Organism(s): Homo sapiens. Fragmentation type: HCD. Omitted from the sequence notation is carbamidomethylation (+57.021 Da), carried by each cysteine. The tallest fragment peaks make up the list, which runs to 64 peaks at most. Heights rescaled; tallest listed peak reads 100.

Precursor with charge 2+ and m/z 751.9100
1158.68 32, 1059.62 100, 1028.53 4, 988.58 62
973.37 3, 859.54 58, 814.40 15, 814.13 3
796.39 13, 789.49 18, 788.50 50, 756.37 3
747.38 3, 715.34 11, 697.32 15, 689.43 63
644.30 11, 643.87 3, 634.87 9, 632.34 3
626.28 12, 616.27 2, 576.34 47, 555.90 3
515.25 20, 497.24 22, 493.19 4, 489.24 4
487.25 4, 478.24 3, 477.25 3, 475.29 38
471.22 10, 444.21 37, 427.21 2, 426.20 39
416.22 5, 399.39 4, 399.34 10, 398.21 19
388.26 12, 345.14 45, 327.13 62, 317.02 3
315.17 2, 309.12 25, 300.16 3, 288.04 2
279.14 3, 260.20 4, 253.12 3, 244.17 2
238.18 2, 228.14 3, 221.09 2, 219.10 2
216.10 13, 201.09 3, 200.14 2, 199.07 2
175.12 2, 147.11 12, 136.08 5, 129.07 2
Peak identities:
y1 147.11
y2 260.20
y3 388.26
y4 475.29
y5 576.34
y6 689.43
y7 788.50
y8 859.54
y9 988.58
y10 1059.62
y11 1158.68
b3 345.14
b4 444.21
b5 515.25
b6 644.30
b7 715.34
b8 814.40
y12-H2O 2+ 634.87
b2-H2O 199.07
b3-H2O 327.13
b4-H2O 426.20
b5-H2O 497.24
b6-H2O 626.28
b7-H2O 697.32
b8-H2O 796.39
a4 416.22
internal QV-CO 200.14
internal AE 201.09
internal SQ 216.10
internal QV 228.14
internal VAE 300.16
internal SQV 315.17
Best candidate: Q[+0.9840]SQVAEAVLTSQLK [likely, 80%]; else QSQ[+0.9840]VAEAVLTSQLK [unlikely, 20%]
The fragments leave the site open.
Precursor neutral mass: 1501.805 Da